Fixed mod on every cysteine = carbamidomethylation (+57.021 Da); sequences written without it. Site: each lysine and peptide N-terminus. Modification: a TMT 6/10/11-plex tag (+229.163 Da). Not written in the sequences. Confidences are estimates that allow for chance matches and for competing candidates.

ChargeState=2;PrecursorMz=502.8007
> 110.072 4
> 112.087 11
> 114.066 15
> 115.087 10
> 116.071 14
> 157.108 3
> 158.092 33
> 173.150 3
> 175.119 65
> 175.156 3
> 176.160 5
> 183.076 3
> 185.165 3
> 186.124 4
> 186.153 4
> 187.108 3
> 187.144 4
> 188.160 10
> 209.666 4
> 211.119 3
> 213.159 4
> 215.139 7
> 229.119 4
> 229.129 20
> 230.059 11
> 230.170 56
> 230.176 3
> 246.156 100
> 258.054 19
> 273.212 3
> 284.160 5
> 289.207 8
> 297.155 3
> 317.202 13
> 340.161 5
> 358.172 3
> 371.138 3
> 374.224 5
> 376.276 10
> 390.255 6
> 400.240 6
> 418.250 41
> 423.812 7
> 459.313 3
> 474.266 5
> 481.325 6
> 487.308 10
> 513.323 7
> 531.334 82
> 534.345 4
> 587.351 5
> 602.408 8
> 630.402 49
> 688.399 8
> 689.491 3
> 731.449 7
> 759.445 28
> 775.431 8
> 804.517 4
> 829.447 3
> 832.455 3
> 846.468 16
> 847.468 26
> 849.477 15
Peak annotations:
| m/z | ion |
|---|---|
| 175.119 | y1 |
| 246.156 | y2 |
| 474.266 | y4 |
| 587.351 | y5 |
| 688.399 | y6 |
| 317.202 | b1 |
| 418.250 | b2 |
| 531.334 | b3 |
| 630.402 | b4 |
| 759.445 | b5 |
| 157.108 | y1-H2O |
| 158.092 | y1-NH3 |
| 229.129 | y2-NH3 |
| 358.172 | y3-NH3 |
| 400.240 | b2-H2O |
| 513.323 | b3-H2O |
| 289.207 | a1 |
| 390.255 | a2 |
| 602.408 | a4 |
| 731.449 | a5 |
| 185.165 | int LV-CO |
| 187.144 | int TL-CO |
| 213.159 | int LV |
| 215.139 | int TL |
| 229.119 | int VE |
| 112.087 | immonium R-NH3 |
| 230.170 | tag ion |
Matches: {"STLVEAR": 0.99}
PTMs: only the fixed ones | Calculated mass: 1003.5865 Da | Matched intensity: 69% | Bond coverage: 6 of 6 | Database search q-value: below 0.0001 | Neutral mass: 1003.587 Da | Stretches of unproven order: none

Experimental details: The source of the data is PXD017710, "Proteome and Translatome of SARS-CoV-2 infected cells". The analysed material came from Homo sapiens. The sample: run type: fraction series; material: cells; fraction: 3. The enzyme used for digestion was trypsin. The spectra come from Q Exactive HF, and fragmentation was by HCD.